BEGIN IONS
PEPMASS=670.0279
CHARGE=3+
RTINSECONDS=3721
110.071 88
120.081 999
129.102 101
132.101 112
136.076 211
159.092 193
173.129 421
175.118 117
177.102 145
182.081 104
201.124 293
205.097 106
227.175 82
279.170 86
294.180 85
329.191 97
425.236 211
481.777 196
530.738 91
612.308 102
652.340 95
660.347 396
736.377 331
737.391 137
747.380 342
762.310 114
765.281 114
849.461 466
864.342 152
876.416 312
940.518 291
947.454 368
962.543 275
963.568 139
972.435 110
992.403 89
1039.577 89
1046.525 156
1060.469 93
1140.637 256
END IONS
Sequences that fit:
1. HQPPYLLLVAESPSFPGR [0.99]
PTMs: none
Elemental formula: C94H142N24O25
Theoretical neutral mass: 2007.0578 Da
Intensity explained: 57%
Neutral mass: 2007.062 Da
Peak identities: 110.071 (Imm-H), 120.081 (Imm-F), 136.076 (Imm-Y), 175.118 (y1), 227.175 (internal LL), 329.191 (y3), 425.236 (b7++), 481.777 (b8++), 660.347 (y6), 736.377 (b6), 747.380 (y7), 849.461 (b7), 876.416 (y8), 947.454 (y9), 962.543 (b8), 1046.525 (y10)

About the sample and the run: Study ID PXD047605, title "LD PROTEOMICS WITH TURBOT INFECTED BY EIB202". The biological material was derived from Scophthalmus maximus. Cleavage enzyme: trypsin. Precursors were fragmented using HCD; instrument: Q Exactive HF.